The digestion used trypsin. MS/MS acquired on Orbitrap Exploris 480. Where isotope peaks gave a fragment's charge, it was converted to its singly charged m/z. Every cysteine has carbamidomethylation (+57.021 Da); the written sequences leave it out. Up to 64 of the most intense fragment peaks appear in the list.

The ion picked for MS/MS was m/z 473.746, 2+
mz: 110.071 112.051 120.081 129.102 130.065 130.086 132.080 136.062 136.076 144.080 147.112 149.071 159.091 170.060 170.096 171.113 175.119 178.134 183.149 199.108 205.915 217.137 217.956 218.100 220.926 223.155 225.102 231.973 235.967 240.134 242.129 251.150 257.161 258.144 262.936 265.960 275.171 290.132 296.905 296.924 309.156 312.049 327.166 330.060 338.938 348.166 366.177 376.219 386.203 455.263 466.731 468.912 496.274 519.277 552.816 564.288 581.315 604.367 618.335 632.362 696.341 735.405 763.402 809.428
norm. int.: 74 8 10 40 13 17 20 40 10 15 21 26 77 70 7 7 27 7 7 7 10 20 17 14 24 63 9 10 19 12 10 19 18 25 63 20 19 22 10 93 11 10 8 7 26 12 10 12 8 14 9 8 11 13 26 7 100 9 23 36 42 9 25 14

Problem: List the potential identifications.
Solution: HIDPATHR
Posterior probability: 0.95
Next best: none found

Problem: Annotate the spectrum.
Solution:
mz,ion
110.07,imm H
175.12,y1
223.16,a2
251.15,b2
309.16,b6-18^2
348.17,b3-18
366.18,b3
564.29,y5-17
581.32,y5
696.34,y6
809.43,y7

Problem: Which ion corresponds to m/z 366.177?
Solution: At m/z 366.177 the ion is b3, which denotes the first 3 residues (HID), charge 1+.

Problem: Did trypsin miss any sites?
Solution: None were missed.

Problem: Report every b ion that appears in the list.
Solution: b2 and b3.

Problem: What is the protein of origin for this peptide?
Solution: Fatty acid synthase (FASN, P49327), residues 1056 to 1063.